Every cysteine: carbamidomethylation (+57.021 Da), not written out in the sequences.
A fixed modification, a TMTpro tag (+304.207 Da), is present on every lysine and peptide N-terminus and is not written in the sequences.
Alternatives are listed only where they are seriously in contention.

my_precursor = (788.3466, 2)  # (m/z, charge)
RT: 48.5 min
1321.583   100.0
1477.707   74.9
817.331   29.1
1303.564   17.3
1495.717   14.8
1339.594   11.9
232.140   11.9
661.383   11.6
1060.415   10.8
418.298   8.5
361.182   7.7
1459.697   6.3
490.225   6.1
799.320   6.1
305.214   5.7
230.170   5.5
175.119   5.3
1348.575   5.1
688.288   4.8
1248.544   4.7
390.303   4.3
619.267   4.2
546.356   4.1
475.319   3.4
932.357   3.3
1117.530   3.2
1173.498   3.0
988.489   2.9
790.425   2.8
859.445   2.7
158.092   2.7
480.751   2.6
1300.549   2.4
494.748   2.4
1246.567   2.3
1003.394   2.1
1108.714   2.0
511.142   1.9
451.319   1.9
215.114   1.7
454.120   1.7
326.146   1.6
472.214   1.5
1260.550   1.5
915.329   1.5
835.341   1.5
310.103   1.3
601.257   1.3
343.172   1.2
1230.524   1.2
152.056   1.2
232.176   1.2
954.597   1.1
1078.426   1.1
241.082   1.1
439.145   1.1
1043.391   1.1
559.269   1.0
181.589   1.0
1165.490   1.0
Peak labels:
y1	175.119
y2	232.140
y3	361.182
y4	490.225
y5	619.267
b1	418.298
b2	475.319
b3	546.356
b4	661.383
b5	790.425
y1-17	158.092
y2-17	215.114
y3-18	343.172
y4-18	472.214
y5-18	601.257
y6-98	688.288
y7-98	817.331
y8-98	932.357
y9-98	1003.394
y10-98	1060.415
b6-98	859.445
b7-98	988.489
b8-98	1117.530
b9-98	1246.567
a1	390.303
tag ion	305.214
Top candidate: LGADES(+79.97)EEEGR (0.99)
Mods: phosphorylation on S6; Formula: C54[13C]7H100N15[15N]2O29P; Theoretical neutral mass: 1574.6786 Da; Intensity explained: 34%; Source protein: Nardilysin (Nrdc, Q8BHG1); Protein positions: 80-90; Protein's organism: Mus musculus; Neutral mass: 1574.679 Da; Stretches of unproven order: none

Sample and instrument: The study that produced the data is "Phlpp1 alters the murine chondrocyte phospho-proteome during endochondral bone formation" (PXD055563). The sample under study is from Mus musculus. Experimental condition: material: chondrocytes; extract: phosphopeptide enriched (Fe-NTA); fraction: 04. The digesting enzyme was trypsin. Data acquired on Orbitrap Fusion Lumos.